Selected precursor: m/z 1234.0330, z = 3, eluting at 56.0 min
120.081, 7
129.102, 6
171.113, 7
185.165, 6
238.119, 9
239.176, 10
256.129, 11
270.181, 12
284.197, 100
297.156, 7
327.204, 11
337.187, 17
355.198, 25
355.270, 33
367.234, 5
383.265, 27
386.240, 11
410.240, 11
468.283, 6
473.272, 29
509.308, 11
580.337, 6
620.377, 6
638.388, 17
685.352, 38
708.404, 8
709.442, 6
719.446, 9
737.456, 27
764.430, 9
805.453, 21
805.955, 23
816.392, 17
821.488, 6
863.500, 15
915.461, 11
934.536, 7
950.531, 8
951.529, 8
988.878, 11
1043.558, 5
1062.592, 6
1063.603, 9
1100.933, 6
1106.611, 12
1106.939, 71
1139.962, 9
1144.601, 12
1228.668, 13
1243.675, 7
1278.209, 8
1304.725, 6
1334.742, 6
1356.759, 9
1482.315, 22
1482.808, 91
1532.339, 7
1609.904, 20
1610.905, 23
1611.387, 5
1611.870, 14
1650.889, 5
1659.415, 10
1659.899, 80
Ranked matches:
* LGIVPGTVPQALVAQLELSGFPGVLVTKVMPDSPAAK 90%
PTMs: none; Chemical formula: C170H283N41O48S; Precursor mass error: +2.3 ppm; Intensity explained: 55%; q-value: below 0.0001; From protein: PDZ/DHR/GLGF domain protein (Amuc_1844, B2UN50); Taxon: Akkermansia muciniphila; Precursor neutral mass: 3699.077 Da; Stretches of unproven order: L1-G2, P5-T7, P9-F21, P22-V24, P31-D32, P34-K37
Ion assignments:
120.081  F immonium
129.102  y1-H2O
171.113  b2
238.119  internal-PGT-H2O
256.129  internal-PGT
270.181  internal-GIV
284.197  b3
297.156  internal-PQA
355.198  internal-VPGT
355.270  a4
367.234  internal-GIVP
383.265  b4
386.240  y4
410.240  internal-PQAL
473.272  y5
509.308  internal-PQALV
620.377  b7-H2O
638.388  b7
685.352  y7
719.446  b8-H2O
737.456  b8
805.453  y16++
805.955  y16++ iso1
816.392  y8
915.461  y9
1043.558  y10
1144.601  y11
1243.675  y12
1356.759  y13
1482.315  y29++
1609.904  y16
1610.905  y16 iso1
1650.889  y33-NH3++
1659.415  y33++

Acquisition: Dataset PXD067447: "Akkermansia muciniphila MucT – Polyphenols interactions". The sample derives from Akkermansia muciniphila ATCC BAA-835. Conditions of this sample: strain: MucT (ATCC BAA-835); material: cells; medium: basal medium; treatment: vehicle control; time: 21 h. The proteins had been digested by trypsin. Setup: Orbitrap Exploris 480, HCD.